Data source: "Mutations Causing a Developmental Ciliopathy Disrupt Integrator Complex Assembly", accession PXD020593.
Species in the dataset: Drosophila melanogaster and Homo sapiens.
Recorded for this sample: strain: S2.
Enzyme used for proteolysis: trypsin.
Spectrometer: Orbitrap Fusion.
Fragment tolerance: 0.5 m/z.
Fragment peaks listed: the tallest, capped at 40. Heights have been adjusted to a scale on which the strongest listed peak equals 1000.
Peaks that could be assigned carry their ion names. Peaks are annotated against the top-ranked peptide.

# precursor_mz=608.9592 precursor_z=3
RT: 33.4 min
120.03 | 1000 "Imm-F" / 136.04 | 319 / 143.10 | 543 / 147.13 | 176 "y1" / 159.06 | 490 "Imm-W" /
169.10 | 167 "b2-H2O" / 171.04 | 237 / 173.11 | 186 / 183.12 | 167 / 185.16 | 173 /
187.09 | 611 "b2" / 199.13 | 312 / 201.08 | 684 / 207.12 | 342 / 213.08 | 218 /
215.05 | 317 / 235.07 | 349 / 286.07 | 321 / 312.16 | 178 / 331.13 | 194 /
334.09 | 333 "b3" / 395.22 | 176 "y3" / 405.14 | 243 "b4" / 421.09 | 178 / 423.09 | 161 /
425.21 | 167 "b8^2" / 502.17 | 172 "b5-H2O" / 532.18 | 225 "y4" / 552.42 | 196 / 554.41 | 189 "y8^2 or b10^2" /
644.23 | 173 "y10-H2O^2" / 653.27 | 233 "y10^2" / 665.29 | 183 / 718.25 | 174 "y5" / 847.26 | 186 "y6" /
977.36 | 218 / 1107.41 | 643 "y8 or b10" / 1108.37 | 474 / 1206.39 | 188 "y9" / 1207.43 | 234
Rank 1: VSFADVVMEEWHTFK
Assignment confidence: 0.99
Runners-up: none
Modified residues: none; Monoisotopic mass: 1823.8553 Da; Mass error: +0.3 ppm; Matched intensity: 47%; Bond coverage: 11 of 14; Observed mass: 1823.856 Da; Peptide ends: one end was not made by the enzyme; Stretches of unproven order: V1-S2, V7-M8, T13-F14